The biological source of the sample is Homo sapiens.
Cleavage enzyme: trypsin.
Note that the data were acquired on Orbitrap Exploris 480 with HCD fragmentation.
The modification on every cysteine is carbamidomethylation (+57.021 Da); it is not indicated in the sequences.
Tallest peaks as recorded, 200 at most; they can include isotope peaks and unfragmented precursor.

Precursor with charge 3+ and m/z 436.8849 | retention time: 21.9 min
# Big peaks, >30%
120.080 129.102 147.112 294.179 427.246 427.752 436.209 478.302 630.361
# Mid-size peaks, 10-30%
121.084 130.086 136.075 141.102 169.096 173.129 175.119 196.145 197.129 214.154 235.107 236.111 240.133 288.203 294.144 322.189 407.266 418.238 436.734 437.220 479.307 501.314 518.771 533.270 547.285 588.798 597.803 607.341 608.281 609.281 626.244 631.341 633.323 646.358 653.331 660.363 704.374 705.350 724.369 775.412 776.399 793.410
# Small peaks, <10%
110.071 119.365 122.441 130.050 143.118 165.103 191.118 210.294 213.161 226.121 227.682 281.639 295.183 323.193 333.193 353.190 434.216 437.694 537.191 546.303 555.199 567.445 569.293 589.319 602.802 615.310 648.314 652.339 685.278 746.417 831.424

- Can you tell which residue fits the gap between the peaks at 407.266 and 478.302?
  The separation is 71.036, consistent with alanine (A) at residue mass 71.037.

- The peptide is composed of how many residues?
  It contains 12 residues.

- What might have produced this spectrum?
  NGTDKDAEALFK
Reliability: confident
Alternatives: n/a

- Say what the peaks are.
  120.080: imm. F | 478.302: y(4) | 294.179: y(2) | 129.102: y(1)-18 | 147.112: y(1) | 130.086: y(1)-17 | 597.803: y(11)^2 | 518.771: y(9)^2 | 407.266: y(3) | 793.410: y(7) | 479.307: y(4) isotope | 121.084: imm. F isotope | 607.341: y(5) | 588.798: y(11)-18^2 | 685.278: b(7)-17 | 295.183: y(2) isotope | 569.293: y(10)^2